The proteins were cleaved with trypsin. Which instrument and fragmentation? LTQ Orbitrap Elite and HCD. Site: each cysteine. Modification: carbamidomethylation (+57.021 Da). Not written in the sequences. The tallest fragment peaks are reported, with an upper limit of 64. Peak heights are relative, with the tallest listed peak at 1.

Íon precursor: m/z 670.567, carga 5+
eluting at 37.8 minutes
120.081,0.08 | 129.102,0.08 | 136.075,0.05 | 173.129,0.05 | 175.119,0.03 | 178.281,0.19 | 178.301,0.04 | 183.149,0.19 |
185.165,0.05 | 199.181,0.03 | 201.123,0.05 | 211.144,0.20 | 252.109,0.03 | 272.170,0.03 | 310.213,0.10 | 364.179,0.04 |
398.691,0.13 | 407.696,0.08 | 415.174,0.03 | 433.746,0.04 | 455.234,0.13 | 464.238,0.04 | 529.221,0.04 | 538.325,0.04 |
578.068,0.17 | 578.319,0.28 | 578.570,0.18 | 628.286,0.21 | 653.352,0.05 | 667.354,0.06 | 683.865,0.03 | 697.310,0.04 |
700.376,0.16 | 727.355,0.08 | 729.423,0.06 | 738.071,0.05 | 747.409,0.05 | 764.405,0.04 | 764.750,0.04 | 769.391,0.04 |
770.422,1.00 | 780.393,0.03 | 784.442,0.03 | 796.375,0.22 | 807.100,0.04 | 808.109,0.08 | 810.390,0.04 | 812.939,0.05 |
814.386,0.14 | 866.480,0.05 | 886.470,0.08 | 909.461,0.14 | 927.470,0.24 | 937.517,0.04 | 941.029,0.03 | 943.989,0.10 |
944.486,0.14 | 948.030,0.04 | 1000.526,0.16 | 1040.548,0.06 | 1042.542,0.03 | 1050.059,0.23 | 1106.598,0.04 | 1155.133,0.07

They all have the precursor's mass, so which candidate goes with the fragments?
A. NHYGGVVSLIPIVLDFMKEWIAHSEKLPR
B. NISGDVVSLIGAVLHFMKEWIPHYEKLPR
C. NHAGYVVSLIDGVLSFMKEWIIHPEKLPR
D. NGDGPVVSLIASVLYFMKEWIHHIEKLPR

A, namely NHYGGVVSLIPIVLDFMKEWIAHSEKLPR.

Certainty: 99%
Peaks accounted for:
| m/z | ion |
|---|---|
| 770.422 | y19(3+) |
| 927.470 | b9 |
| 1050.059 | y17(2+) |
| 796.375 | b8-18 |
| 628.286 | b6 |
| 211.144 | int IP |
| 183.149 | int IP-28 |
| 700.376 | y17(3+) |
| 1000.526 | y16(2+) |
| 944.486 | y15(2+)+i |
| 909.461 | b9-18 |
| 814.386 | b8 |
| 398.691 | b8-18(2+) |
| 455.234 | b9-18(2+) |
| 943.989 | y15(2+) |
| 310.213 | int PIV |
| 727.355 | b7 |
| 886.470 | y14(2+) |
| 808.109 | y20(3+) |
| 120.081 | imm. F |
| 407.696 | b8(2+) |
| 1155.133 | y19(2+) |
| 1040.548 | b10 |
| 729.423 | y6 |
| 667.354 | y16(3+) |
| 812.939 | y13(2+) |
| 866.480 | y7 |
| 738.071 | y18(3+) |
| 136.075 | imm. Y |
| 747.409 | y12(2+) |
| 173.129 | int SL-28 |
| 201.123 | int SL |
| 538.325 | int PIVLD |
| 433.746 | y7(2+) |
| 1106.598 | y18(2+) |
| 464.238 | b9(2+) |
| 364.179 | b7(2+) |
| 937.517 | y8 |
| 529.221 | b5 |
| 272.170 | y2 |
| 415.174 | b3 |
| 252.109 | b2 |
| 175.119 | y1 |